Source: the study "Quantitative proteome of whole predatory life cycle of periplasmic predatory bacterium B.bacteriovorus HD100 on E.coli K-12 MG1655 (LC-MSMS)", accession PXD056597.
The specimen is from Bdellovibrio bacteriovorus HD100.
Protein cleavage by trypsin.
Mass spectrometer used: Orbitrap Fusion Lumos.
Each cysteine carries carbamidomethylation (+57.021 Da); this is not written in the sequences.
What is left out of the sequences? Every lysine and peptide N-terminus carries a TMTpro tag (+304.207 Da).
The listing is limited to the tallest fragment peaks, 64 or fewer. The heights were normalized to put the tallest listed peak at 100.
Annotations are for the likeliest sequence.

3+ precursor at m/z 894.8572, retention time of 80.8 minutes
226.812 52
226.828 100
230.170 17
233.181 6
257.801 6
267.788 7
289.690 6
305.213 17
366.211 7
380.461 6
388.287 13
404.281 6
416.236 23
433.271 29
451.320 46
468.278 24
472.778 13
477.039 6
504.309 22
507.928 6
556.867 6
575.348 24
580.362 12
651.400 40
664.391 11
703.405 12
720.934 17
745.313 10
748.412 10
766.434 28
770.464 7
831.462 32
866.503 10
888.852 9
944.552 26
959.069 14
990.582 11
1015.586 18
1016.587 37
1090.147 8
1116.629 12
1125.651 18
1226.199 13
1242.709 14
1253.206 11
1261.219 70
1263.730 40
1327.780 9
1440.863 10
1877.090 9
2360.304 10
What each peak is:
ion	m/z
cleaved tag	305.213
b1	433.271
y1	451.320
b2	504.309
b3	575.348
y2	580.362
y3	651.400
y6^2	664.391
b4	703.405
y7^2	720.934
y4-H2O	748.412
y4	766.434
y8^2	770.464
b5	831.462
precursor-H2O^3	888.852
b6	944.552
b12^2	959.069
y12^2	990.582
b7	1015.586
b13^2	1016.587
y14^2	1090.147
b15^2	1116.629
y15^2	1125.651
b9	1242.709
y6	1327.780
y7	1440.863
Best match: QAAQQLAQVLKEDAEK
Reliability: confident
Chemical formula: C99[13C]21H203N25[15N]6O36 | Calculated mass: 2681.5534 Da | Precursor error: -1.3 ppm | Bonds covered: 14 of 15 | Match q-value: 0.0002 | Organism: Bdellovibrio bacteriovorus